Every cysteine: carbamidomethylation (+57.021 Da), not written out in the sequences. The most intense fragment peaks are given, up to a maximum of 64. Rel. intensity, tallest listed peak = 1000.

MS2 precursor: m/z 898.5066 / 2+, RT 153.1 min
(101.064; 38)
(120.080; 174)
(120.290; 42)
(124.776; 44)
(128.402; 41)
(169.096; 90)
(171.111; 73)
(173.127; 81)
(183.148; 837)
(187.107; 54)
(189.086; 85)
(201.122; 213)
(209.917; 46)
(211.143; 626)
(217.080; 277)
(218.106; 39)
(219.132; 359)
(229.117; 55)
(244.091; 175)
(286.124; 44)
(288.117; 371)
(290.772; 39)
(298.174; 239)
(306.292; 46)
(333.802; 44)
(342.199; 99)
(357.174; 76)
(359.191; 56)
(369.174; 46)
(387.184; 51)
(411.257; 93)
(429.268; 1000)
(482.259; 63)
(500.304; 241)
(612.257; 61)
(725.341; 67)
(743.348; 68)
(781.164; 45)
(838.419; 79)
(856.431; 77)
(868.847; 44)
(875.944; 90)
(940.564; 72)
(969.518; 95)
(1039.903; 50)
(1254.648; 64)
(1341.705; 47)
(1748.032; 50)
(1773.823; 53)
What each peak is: 169.10 = internal AP, 171.11 = internal AV, 183.15 = internal PL-CO, 189.09 = a2, 201.12 = y2-H2O, 211.14 = internal PL, 217.08 = b2, 219.13 = y2, 229.12 = internal DL, 244.09 = internal QD, 288.12 = b3, 298.17 = internal PLS, 342.20 = internal DLL, 357.17 = internal QDL, 359.19 = a4, 369.17 = b4-H2O, 387.18 = b4, 411.26 = y4-H2O, 429.27 = y4, 500.30 = y5, 612.26 = b6-H2O, 725.34 = b7-H2O, 743.35 = b7, 838.42 = b8-H2O, 856.43 = b8, 940.56 = y9, 969.52 = b9
Putative peptide: SEAVQDLLLLDVAPLSL [0.99]
PTMs: none; Chemical formula: C81H138N18O27; Monoisotopic mass: 1794.9979 Da; Cleavages seen: 9 of 16; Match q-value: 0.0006; Measured neutral mass: 1794.999 Da; Specificity: one end was not made by the enzyme; Order not fixed by the main ion series: S1-E2, Q5-L7, L10-V12, P14-L15, S16-L17

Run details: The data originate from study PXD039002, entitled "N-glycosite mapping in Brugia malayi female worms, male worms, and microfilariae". The sample originates from Brugia malayi. Conditions of this sample: material: whole worms; time: adult female; treatment: PNGase F deglycosylation in 18O water; extract: total tryptic peptides (no enrichment). Digestion was done with trypsin. Tandem mass spectra were obtained on Q Exactive by means of HCD fragmentation.